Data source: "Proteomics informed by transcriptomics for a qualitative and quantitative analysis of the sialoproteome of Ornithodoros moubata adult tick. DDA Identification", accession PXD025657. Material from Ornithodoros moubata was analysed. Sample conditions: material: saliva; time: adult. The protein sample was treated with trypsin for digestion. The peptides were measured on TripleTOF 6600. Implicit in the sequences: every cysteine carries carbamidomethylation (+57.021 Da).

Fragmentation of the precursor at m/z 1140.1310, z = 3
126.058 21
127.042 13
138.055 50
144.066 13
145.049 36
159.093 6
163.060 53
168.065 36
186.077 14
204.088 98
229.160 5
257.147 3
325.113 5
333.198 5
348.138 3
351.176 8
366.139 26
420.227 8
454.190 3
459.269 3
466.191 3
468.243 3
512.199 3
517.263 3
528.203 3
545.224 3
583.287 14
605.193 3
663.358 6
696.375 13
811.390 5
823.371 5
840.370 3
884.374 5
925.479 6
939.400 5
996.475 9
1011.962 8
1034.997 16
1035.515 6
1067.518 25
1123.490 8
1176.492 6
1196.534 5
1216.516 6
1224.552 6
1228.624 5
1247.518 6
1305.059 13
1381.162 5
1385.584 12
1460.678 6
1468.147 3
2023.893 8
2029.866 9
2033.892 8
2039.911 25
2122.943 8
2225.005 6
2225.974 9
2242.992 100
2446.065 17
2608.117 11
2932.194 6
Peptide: VNHNDTYEAANDIYSWK, glycosylated (about 1378 Da of glycan, composition uncertain)
Est. probability: 90%
Labelled peaks:
333.198: y2
420.227: y3
583.287: y4
696.375: y5
811.390: y6
996.475: y8
1067.518: y9
1460.678: y12
351.176: b3
138.055: ox HexNAc fragment
144.066: ox HexNAc fragment
168.065: ox HexNAc-2H2O
186.077: ox HexNAc-H2O
204.088: ox HexNAc
366.139: ox HexHexNAc
1385.584: Y4(2+)
2039.911: Y0
2242.992: Y1
2446.065: Y2
2608.117: Y3
2932.194: Y5
159.093: imm(W)